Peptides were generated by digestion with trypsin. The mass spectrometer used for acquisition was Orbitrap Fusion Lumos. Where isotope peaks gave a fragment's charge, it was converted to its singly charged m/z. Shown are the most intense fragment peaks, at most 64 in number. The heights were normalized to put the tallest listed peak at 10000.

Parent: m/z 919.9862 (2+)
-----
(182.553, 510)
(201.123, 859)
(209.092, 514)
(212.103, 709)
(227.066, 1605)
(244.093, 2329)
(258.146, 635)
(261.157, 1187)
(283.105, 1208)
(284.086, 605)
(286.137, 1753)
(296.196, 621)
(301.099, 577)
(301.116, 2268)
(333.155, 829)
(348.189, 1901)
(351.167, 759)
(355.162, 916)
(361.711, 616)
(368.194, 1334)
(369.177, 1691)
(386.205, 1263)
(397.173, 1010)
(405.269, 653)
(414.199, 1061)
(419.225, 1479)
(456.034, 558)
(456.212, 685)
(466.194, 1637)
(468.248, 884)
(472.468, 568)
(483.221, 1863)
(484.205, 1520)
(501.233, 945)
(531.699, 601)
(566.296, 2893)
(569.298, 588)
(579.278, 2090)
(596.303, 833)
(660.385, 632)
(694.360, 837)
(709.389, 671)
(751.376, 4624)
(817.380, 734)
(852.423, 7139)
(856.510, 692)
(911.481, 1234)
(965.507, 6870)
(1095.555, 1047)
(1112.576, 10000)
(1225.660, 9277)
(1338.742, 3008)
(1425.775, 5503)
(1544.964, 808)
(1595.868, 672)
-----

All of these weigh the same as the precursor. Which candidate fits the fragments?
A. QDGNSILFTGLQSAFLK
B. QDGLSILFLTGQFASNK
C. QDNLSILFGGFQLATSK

Option B: QDGLSILFLTGQFASNK. The number of matched b and y ions is 3 for A, 17 for B and 2 for C.

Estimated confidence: 0.99
Fragment matches:
- int(LS), 201.123
- b2-NH3, 227.066
- b2, 244.093
- int(GLS), 258.146
- y2, 261.157
- b3-H2O, 283.105
- b3-NH3, 284.086
- b3, 301.116
- int(GQF), 333.155
- y3, 348.189
- a4, 386.205
- b4-NH3, 397.173
- b4, 414.199
- y4, 419.225
- b5-H2O, 483.221
- b5-NH3, 484.205
- b5, 501.233
- y5, 566.296
- b6-H2O, 596.303
- y6, 694.360
- b7-H2O, 709.389
- y7, 751.376
- y8, 852.423
- p-NH3^2, 911.481
- y9, 965.507
- y10-NH3, 1095.555
- y10, 1112.576
- y11, 1225.660
- y12, 1338.742
- y13, 1425.775
- y15, 1595.868